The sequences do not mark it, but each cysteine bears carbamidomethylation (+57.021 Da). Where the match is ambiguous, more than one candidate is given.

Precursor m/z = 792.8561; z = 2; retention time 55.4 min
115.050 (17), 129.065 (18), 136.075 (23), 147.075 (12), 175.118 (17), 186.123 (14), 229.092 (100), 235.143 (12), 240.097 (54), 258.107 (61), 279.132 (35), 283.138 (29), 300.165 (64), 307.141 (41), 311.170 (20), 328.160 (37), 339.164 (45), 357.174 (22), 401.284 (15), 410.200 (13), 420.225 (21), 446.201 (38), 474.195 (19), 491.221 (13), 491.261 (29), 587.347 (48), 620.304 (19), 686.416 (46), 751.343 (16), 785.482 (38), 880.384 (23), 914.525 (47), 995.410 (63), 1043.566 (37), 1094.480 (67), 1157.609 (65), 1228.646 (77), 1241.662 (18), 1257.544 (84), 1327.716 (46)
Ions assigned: y2 +CK at 307.141, y3 +L at 420.225, y4 +A at 491.261, y5 +E at 620.304, y6 +M at 751.343, y7 +E at 880.384, y8 +D at 995.410, y9 +V at 1094.480, y10 +Y at 1257.544, b2 +GG at 115.050, b3 +N at 229.092, b4 +V at 328.160, b5 +Y at 491.221, b5-NH3 at 474.195, a4 at 300.165, immonium Y at 136.075
Putative IDs:
1. GGNVYVDEMEALCK, probability 99%
Elemental formula: C66H105N17O24S2 | Monoisotopic mass: 1583.6960 Da | Error: +1.1 ppm | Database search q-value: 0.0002 | Source protein: Serine hydroxymethyltransferase (LOC116294984, A0A6P8HQA2) | Protein positions: 77-90

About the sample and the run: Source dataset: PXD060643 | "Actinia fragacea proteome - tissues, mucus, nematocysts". The sample derives from Actinia fragacea. Experimental condition: extract: SDT buffer protein extract, trypsin digest. The enzyme used for digestion was trypsin. Measurements were performed with Q Exactive HF as the instrument.